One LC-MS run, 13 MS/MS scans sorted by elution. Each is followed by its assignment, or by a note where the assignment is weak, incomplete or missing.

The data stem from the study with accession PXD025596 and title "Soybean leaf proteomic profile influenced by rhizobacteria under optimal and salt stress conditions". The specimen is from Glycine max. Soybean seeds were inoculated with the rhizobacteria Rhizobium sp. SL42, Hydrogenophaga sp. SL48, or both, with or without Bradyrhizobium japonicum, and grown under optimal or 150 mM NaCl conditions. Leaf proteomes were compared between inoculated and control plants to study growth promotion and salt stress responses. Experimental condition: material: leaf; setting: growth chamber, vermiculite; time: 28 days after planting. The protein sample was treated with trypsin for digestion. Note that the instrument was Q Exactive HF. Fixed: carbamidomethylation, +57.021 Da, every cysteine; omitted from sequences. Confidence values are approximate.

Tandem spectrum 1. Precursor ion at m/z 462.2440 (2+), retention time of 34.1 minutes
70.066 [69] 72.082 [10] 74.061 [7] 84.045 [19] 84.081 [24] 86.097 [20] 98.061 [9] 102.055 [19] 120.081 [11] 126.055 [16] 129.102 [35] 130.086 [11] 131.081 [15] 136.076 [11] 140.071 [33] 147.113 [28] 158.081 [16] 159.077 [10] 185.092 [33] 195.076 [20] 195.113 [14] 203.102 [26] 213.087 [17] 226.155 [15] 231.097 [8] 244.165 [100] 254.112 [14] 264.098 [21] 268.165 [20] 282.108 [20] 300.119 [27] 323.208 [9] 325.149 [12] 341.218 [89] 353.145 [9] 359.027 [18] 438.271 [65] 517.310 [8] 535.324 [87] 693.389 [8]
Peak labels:
- 147.113: y1 +K
- 244.165: y2 +P
- 341.218: y3 +P
- 438.271: y4 +P
- 535.324: y5 +P
- 268.165: y5^2+
- 693.389: y7 +SA
- 231.097: b2 +ET
- 129.102: y1-H2O
- 130.086: y1-NH3
- 226.155: y2-H2O
- 323.208: y3-H2O
- 213.087: b2-H2O
- 300.119: b3-H2O
- 102.055: a1
- 203.102: a2
- 131.081: internal SA-CO
- 159.077: internal SA
- 195.113: internal PP
- 70.066: immonium P
- 74.061: immonium T
- 84.045: immonium E-H2O
- 84.081: immonium K-NH3
Ranking:
#1 ETSAPPPPK, probability 99%
Stretches of unproven order: E1-T2, S3-A4

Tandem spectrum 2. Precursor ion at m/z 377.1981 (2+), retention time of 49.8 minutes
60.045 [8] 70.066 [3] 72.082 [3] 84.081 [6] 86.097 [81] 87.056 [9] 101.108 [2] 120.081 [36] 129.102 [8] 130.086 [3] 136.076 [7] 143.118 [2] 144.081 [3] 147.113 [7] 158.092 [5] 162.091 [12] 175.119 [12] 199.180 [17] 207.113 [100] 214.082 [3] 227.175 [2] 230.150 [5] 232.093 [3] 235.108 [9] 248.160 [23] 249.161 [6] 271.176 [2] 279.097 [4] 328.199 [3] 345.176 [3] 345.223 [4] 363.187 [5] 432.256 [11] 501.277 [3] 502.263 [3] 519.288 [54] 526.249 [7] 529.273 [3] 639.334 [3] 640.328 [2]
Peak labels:
- 175.119: y1 +R
- 345.223: y3 +GL
- 432.256: y4 +S
- 519.288: y5 +S
- 235.108: b2 +SF
- 158.092: y1-NH3
- 271.176: y2-NH3
- 328.199: y3-NH3
- 501.277: y5-H2O
- 502.263: y5-NH3
- 60.045: a1
- 207.113: a2
- 214.082: internal SSG-H2O
- 232.093: internal SSG
- 345.176: internal SSGL
- 86.097: immonium L/I
- 120.081: immonium F
Ranking:
#1 SFSSGLR, probability 90%
Stretches of unproven order: S1-F2, G5-L6

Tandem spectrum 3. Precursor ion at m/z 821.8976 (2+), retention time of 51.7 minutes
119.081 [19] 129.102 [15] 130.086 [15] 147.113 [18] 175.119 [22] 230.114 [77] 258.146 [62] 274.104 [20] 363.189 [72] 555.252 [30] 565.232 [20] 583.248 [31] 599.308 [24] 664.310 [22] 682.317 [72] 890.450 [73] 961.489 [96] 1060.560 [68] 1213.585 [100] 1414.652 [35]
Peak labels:
- 147.113: y1 +K
- 363.189: y3 +SE
- 890.450: y8
- 961.489: y9 +A
- 1060.560: y10 +V
- 599.308: y11^2+ +H
- 274.104: b3 +SAD
- 583.248: b6 +ATH
- 682.317: b7 +V
- 129.102: y1-H2O
- 130.086: y1-NH3
- 258.146: y2-H2O
- 565.232: b6-H2O
- 664.310: b7-H2O
- 555.252: a6
Ranking:
#1 SADATHVAPSETISEK, probability 90%
Stretches of unproven order: S1-D3, A4-T5, P9-I13, S14-E15

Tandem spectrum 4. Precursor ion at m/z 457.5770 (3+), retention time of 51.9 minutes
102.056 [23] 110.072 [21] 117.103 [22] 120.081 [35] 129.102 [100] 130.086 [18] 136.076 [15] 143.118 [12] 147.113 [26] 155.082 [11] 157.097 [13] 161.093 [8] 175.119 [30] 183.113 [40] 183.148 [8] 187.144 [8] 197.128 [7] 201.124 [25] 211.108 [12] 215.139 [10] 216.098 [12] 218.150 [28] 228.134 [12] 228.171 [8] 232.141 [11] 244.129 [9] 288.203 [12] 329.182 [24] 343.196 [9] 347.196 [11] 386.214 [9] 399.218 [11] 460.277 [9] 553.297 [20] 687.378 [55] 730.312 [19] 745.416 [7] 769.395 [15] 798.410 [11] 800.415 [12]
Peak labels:
- 147.113: y1 +K
- 218.150: y2 +A
- 347.196: y3 +E
- 460.277: y4 +L
- 800.415: y7 +PNE
- 129.102: y1-H2O
- 130.086: y1-NH3
- 329.182: y3-H2O
- 211.108: b2-H2O
- 553.297: b5-H2O
- 102.056: a1
- 201.124: a2
- 343.196: internal VKD
Ranking:
#1 EVVKDPNELEAK, probability 90%
Stretches of unproven order: E1-D5, P6-E8

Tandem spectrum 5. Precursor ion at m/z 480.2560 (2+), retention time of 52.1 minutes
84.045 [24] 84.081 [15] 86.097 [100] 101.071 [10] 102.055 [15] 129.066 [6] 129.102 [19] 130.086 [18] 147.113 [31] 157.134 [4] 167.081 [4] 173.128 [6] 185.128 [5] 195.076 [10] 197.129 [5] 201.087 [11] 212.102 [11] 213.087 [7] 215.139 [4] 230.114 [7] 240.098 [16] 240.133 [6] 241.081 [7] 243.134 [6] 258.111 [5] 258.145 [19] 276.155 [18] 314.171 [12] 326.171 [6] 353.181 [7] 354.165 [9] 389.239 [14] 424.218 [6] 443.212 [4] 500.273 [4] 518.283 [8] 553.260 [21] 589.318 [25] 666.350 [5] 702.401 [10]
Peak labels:
- 147.113: y1 +K
- 276.155: y2 +E
- 389.239: y3 +I
- 518.283: y4 +E
- 589.318: y5 +A
- 702.401: y6 +I
- 258.111: b2 +QE
- 129.102: y1-H2O
- 130.086: y1-NH3
- 258.145: y2-H2O
- 500.273: y4-H2O
- 240.098: b2-H2O
- 241.081: b2-NH3
- 353.181: b3-H2O
- 354.165: b3-NH3
- 424.218: b4-H2O
- 553.260: b5-H2O
- 666.350: b6-H2O
- 101.071: a1
- 230.114: a2
- 157.134: internal IA-CO
- 185.128: internal IA
- 201.087: internal AE
- 215.139: internal EI-CO
- 243.134: internal EI
- 314.171: internal EIA
- 443.212: internal EIAE
- 84.045: immonium E-H2O
- 84.081: immonium K-NH3
- 86.097: immonium L/I
- 102.055: immonium E
Ranking:
#1 QEIAEIEK, probability 99%
Stretches of unproven order: Q1-E2

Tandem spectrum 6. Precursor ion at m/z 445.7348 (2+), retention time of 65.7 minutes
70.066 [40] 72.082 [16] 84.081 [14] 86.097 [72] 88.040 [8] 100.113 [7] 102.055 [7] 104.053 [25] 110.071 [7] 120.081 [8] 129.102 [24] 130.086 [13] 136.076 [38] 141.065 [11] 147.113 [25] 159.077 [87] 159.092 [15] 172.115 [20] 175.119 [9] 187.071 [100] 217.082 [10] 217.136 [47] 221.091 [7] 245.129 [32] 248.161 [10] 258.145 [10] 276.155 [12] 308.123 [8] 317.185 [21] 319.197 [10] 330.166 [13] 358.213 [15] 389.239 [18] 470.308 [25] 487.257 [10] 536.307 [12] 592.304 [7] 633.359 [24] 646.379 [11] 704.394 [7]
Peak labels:
- 147.113: y1 +K
- 276.155: y2 +E
- 389.239: y3 +L
- 536.307: y4 +F
- 633.359: y5 +P
- 317.185: y5^2+
- 704.394: y6 +A
- 187.071: b2 +DA
- 129.102: y1-H2O
- 130.086: y1-NH3
- 258.145: y2-H2O
- 88.040: a1
- 159.077: a2
- 245.129: internal PF
- 358.213: internal PFL
- 487.257: internal PFLE
- 70.066: immonium P
- 84.081: immonium K-NH3
- 86.097: immonium L/I
- 102.055: immonium E
- 120.081: immonium F
Ranking:
#1 DAAPFLEK, probability 99%
Stretches of unproven order: D1-A2

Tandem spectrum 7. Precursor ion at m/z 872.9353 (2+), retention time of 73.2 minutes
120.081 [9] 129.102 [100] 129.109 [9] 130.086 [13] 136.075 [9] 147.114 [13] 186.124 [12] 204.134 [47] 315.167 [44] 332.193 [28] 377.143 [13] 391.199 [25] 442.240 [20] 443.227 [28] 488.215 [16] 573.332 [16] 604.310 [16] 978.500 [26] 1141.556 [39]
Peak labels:
- 147.114: y1 +K
- 204.134: y2 +G
- 332.193: y3 +Q
- 573.332: y5 +LQ
- 978.500: y8 +YQN
- 1141.556: y9 +Y
- 391.199: b3 +KFD
- 604.310: b5 +NV
- 129.102: y1-H2O
- 130.086: y1-NH3
- 186.124: y2-H2O
- 315.167: y3-NH3
- 442.240: y4-H2O
- 443.227: y4-NH3
- 488.215: b4-NH3
- 377.143: internal FDN
- 120.081: immonium F
- 136.075: immonium Y
Ranking:
#1 KFDNVYYQNLQQGK, probability 99%
Stretches of unproven order: K1-D3, N4-V5, Y7-N9, L10-Q11

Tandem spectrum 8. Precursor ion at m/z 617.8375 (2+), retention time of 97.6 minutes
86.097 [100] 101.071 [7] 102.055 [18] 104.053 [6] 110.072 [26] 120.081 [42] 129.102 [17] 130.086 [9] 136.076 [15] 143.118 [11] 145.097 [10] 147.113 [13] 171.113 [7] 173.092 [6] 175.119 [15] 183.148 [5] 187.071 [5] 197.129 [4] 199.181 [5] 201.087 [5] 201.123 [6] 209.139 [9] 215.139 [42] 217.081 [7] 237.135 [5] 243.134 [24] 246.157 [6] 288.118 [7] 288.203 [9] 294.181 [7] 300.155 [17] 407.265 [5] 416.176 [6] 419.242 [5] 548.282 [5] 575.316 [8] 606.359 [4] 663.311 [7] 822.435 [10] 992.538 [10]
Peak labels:
- 147.113: y1 +K
- 294.181: y2 +F
- 407.265: y3 +I
- 606.359: y5 +AQ
- 822.435: y7 +SE
- 992.538: y9 +GL
- 243.134: b2 +LE
- 300.155: b3 +G
- 129.102: y1-H2O
- 130.086: y1-NH3
- 215.139: a2
- 143.118: internal GL-CO
- 171.113: internal GL
- 173.092: internal EA-CO
- 187.071: internal EG
- 201.087: internal EA
- 201.123: internal LS
- 217.081: internal SE
- 288.118: internal SEA
- 416.176: internal SEAQ
- 86.097: immonium L/I
- 101.071: immonium Q
- 102.055: immonium E
- 120.081: immonium F
Ranking:
#1 LEGLSEAQIFK, probability 99%
Stretches of unproven order: L1-E2, S5-E6, A7-Q8

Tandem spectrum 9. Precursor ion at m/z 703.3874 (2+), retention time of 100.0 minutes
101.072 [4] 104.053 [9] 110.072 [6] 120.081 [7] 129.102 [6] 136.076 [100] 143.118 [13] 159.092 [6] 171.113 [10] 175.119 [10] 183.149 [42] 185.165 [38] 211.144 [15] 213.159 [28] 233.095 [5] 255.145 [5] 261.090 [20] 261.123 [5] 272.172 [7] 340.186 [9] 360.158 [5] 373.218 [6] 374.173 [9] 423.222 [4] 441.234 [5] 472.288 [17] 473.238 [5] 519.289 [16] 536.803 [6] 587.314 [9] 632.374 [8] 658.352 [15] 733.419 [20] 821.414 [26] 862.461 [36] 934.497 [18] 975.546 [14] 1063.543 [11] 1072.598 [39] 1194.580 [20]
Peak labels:
- 175.119: y1 +R
- 519.289: y5
- 632.374: y6 +I
- 733.419: y7 +T
- 862.461: y8 +E
- 975.546: y9 +I
- 1072.598: y10 +P
- 536.803: y10^2+
- 171.113: b2 +GL
- 423.222: y8-NH3^2+
- 143.118: a2
- 183.149: internal PI-CO
- 211.144: internal PI
- 261.123: internal YP
- 340.186: internal PIE
- 441.234: internal PIET
- 136.076: immonium Y
Ranking:
#1 GLYPIETISTVGR, probability 99%
Stretches of unproven order: G1-L2, S9-G12
Further peaks fit a co-eluting peptide: IVMELYADVTPR [z=2] - b2 213.159, y2 272.172, y3 373.218, y4 472.288, y5 587.314, y6 658.352, y7 821.414, y8 934.497, y9 1063.543, y10 1194.580

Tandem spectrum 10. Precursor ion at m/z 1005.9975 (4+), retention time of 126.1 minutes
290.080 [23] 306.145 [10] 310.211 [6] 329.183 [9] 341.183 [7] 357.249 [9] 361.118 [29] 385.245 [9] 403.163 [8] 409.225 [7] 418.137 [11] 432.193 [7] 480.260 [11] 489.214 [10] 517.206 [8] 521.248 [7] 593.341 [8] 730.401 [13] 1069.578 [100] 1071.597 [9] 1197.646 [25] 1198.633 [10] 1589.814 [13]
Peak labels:
- 409.225: y3 +SFR
- 480.260: y4 +A
- 593.341: y5 +L
- 730.401: y6 +H
- 1069.578: y9 +PIE
- 1197.646: y10 +Q
- 1589.814: y14
- 385.245: b4
- 357.249: a4
- 290.080: internal CE
- 306.145: internal ASF
- 361.118: internal CEA
- 403.163: internal LCE
- 418.137: internal CEAG
- 432.193: internal SALC
Ranking:
#1 ISALCEAGVIYVMTHDSIGLGEDGPTHQPIEHLASFR, probability 60%

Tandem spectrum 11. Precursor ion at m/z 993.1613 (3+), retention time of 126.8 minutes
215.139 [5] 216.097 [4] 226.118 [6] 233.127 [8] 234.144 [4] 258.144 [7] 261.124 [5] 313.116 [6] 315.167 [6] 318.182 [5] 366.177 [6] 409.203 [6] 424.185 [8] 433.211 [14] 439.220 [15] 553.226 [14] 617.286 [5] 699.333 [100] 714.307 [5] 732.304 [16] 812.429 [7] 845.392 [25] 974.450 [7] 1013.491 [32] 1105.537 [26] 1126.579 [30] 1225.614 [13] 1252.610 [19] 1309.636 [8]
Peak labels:
- 439.220: y3 +YEK
- 699.333: y5 +PY
- 812.429: y6 +I
- 1013.491: y8 +SN
- 1126.579: y9 +L
- 366.177: b3 +EVH
- 617.286: b5 +HN
- 732.304: b6 +D
- 845.392: b7 +I
- 1105.537: b9 +FI
- 1252.610: b10 +F
- 1309.636: b11 +G
- 258.144: y2-H2O
- 714.307: b6-H2O
- 974.450: b8-H2O
- 216.097: internal NT
- 233.127: internal PY-CO
- 261.124: internal PY
- 315.167: internal NTV
- 318.182: internal IFG
- 424.185: internal PYY
- 433.211: internal FGID
- 553.226: internal PYYE
Ranking:
#1 EVHHNDIFIFGIDNTVLSNIPYYEK, probability 99%
Stretches of unproven order: E1-H3, H4-N5, F8-I9, I12-V16, S18-N19, P21-Y22, Y23-K25

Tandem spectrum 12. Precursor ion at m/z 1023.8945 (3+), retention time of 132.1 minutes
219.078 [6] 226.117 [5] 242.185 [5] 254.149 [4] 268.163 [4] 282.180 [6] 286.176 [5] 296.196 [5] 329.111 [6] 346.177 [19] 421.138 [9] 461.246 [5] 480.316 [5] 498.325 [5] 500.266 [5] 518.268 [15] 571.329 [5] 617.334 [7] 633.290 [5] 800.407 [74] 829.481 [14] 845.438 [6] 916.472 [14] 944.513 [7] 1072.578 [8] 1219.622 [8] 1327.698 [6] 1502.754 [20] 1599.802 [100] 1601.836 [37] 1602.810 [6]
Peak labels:
- 461.246: y4
- 518.268: y5 +G
- 617.334: y6 +V
- 829.481: y8 +IV
- 944.513: y9 +D
- 1072.578: y11 +GA
- 1219.622: y12 +F
- 1502.754: y15 +PGE
- 1599.802: y16 +P
- 800.407: y16^2+
- 346.177: b3 +VVM(+15.99)
- 845.438: b8
- 916.472: b9 +A
- 282.180: b3-CH4SO
- 219.078: internal M(+15.99)A
- 242.185: internal LK
- 268.163: internal ALT-H2O
- 286.176: internal ALT
- 421.138: internal M(+15.99)ASD
Ranking:
#1 VVM(+15.99)ASDLLALTVLKPPGEFGADIVVGSAQR, probability 90%
Stretches of unproven order: V1-M3, A4-L8, L10-K14, P16-E18, G20-A21, I23-V24, S27-R30

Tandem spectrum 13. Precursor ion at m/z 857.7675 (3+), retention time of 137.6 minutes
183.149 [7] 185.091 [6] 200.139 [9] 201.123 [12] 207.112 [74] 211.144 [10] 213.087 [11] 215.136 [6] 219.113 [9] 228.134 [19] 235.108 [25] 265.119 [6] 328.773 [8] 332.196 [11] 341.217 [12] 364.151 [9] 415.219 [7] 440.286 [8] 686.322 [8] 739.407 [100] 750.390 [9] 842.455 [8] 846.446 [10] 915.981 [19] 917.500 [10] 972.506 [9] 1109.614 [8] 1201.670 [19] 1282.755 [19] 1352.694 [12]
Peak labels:
- 739.407: y7
- 1109.614: y10 +NQK
- 1352.694: y12 +NE
- 750.390: y13^2+ +F
- 842.455: y15^2+ +AL
- 915.981: y16^2+ +F
- 972.506: y17^2+ +I
- 235.108: b2 +SF
- 364.151: b3 +E
- 207.112: a2
- 183.149: internal PI-CO
- 211.144: internal PI
- 219.113: internal FA
- 265.119: internal TY
- 332.196: internal IFA
Ranking:
#1 SFETYIFALFNENQKPGPIAER, probability 90%
Stretches of unproven order: S1-F2, T4-Y5, A8-L9, N11-E12, N13-K15, P16-R22